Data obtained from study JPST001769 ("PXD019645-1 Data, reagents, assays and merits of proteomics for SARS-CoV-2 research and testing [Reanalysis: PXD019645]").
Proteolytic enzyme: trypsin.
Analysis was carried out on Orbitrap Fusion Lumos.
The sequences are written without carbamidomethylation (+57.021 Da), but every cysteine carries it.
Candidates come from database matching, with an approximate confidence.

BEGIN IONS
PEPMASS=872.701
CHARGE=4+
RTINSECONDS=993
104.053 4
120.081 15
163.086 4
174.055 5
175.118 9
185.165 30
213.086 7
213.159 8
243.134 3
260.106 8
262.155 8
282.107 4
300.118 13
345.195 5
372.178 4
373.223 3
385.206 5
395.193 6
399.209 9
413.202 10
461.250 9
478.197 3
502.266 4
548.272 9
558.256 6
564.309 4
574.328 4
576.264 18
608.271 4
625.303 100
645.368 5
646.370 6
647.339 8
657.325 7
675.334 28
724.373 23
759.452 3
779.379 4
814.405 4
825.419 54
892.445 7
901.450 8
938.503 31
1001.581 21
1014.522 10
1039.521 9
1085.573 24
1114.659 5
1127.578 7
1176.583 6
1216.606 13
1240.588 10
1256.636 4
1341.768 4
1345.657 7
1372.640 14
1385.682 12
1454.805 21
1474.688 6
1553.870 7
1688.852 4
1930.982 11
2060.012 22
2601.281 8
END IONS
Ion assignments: imm(M) 104.053, imm(F) 120.081, y1 175.118, a2 185.165, int(PD) 213.086, b2 213.159, int(LE) 243.134, int(PDS-H2O) 282.107, int(PDS) 300.118, int(LEE) 372.178, int(PFK) 373.223, y3 399.209, int(PDSL) 413.202, int(PFKE) 502.266, int(PDSLY) 576.264, y5-NH3 608.271, y5 625.303, int(PDSLYV) 675.334, y6 724.373, y7 825.419, y8 938.503, y9 1085.573, b20-H2O++ 1127.578, y10 1216.606, y11 1345.657, y12 1474.688, y22 2601.281
Assignment: LVPDSLYVPFKEPSQSLLEEMFLTVPESHR (prob. 0.85)
Bond coverage: 12 of 29
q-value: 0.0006
Precursor neutral mass: 3486.775 Da
Order taken from the database: L1-V2, P3-V8, P9-L18, P26-E27, S28-H29